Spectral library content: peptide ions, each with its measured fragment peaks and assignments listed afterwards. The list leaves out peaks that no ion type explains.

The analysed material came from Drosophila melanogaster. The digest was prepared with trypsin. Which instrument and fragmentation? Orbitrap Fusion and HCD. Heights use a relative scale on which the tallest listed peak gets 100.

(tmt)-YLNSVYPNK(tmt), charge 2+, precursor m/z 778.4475
230.169 100 tag ion
376.276 29 y_1
393.235 11 b_1
490.322 17 y_2
587.371 32 y_3
602.355 8 b_3-H2O
620.366 11 b_3
707.391 17 b_4
750.432 13 y_4
806.465 15 b_5
969.524 19 b_6
Probability correct: 0.99

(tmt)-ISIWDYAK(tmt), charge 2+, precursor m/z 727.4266
136.075 21 Y immonium
159.092 8 W immonium
230.170 100 tag ion
302.113 4 internal-WD
315.260 15 a_1
343.254 26 b_1
376.275 32 y_1
402.292 5 a_2
412.275 5 b_2-H2O
430.286 34 b_2
447.313 15 y_2
515.374 7 a_3
525.362 8 b_3-H2O
543.370 13 b_3
610.377 31 y_3
701.454 6 a_4
725.403 13 y_4
729.450 8 b_4
844.476 42 b_5
911.480 16 y_5
1007.543 10 b_6
1024.568 5 y_6
1111.596 14 y_7
Probability correct: 0.99

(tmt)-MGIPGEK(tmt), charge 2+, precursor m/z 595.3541
230.170 100 tag ion
330.199 5 y_4^2
333.216 9 a_1
361.210 13 b_1
376.275 28 y_1
390.237 6 a_2
418.231 40 b_2
487.308 4 y_2-H2O
503.320 45 a_3
505.317 3 y_2
531.315 37 b_3
544.330 3 y_3-H2O
659.392 97 y_4
829.497 8 y_6
Probability correct: 0.95

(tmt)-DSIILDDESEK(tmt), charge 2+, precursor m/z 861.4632
230.170 100 tag ion
345.196 27 b_1
376.275 45 y_1
404.234 10 a_2
432.229 27 b_2
487.308 6 y_2-H2O
505.319 7 y_2
517.318 19 a_3
527.301 6 b_3-H2O
545.312 27 b_3
592.353 10 y_3
658.397 16 b_4
721.393 10 y_4
836.419 12 y_5
886.507 11 b_6
951.446 7 y_6
1001.536 13 b_7
1002.542 14 b_7 isotope
1064.527 14 y_7
1065.535 18 y_7 isotope
1130.588 6 b_8
1131.587 7 b_8 isotope
Probability correct: 0.99

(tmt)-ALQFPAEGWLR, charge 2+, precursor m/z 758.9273
112.087 6 R-NH3 immonium
120.081 19 F immonium
141.102 6 internal-PA-CO
158.092 19 y_1-NH3
159.091 55 W immonium
169.097 12 internal-PA
175.119 79 y_1
216.113 5 internal-GW-CO
230.170 86 tag ion
242.149 8 internal-LQ
244.108 12 internal-GW
271.176 16 y_2-NH3
273.212 41 a_1
288.202 6 y_2
298.140 17 internal-PAE
301.207 75 b_1
355.161 15 internal-PAEG
386.296 18 a_2
414.291 45 b_2
457.254 5 y_3-NH3
514.276 5 y_4-NH3
514.354 18 a_3
531.303 69 y_4
541.241 11 internal-PAEGW
542.350 100 b_3
654.324 8 internal-PAEGWL
661.423 24 a_4
689.418 72 b_4
731.383 5 y_6
750.413 11 prec-NH3^2
811.409 21 y_7-NH3
828.436 61 y_7
857.507 16 b_6
958.477 8 y_8-NH3
958.557 5 a_7
975.504 37 y_8
986.549 16 b_7
1043.572 35 b_8
1085.550 5 y_9-H2O
1086.533 12 y_9-NH3
1103.561 35 y_9
1201.660 9 a_9
1216.646 37 y_10
1229.648 5 b_9
Probability correct: 0.99

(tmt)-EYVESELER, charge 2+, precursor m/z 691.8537
112.087 10 R-NH3 immonium
136.075 9 Y immonium
158.092 19 y_1-NH3
175.119 100 y_1
199.071 8 internal-ES-H2O
215.139 6 internal-EL-CO
217.082 9 internal-ES
229.117 4 internal-VE
230.170 55 tag ion
235.144 8 internal-YV-CO
243.134 9 internal-EL
263.138 6 internal-YV
287.134 14 y_2-NH3
304.162 6 y_2
328.114 5 internal-ESE-H2O
331.217 24 a_1
346.123 4 internal-ESE
359.212 43 b_1
392.181 5 internal-YVE
400.219 8 y_3-NH3
417.245 22 y_3
459.207 3 internal-ESEL
494.281 11 a_2
522.276 41 b_2
593.347 7 a_3
621.344 35 b_3
633.320 31 y_5
682.846 5 prec-H2O^2
722.392 6 a_4
750.386 43 b_4
762.362 12 y_6
809.426 5 a_5
819.408 15 b_5-H2O
837.418 29 b_5
861.430 13 y_7
938.466 20 a_6
948.450 11 b_6-H2O
966.460 48 b_6
1024.493 38 y_8
1079.544 12 b_7
1208.578 9 b_8
Probability correct: 0.99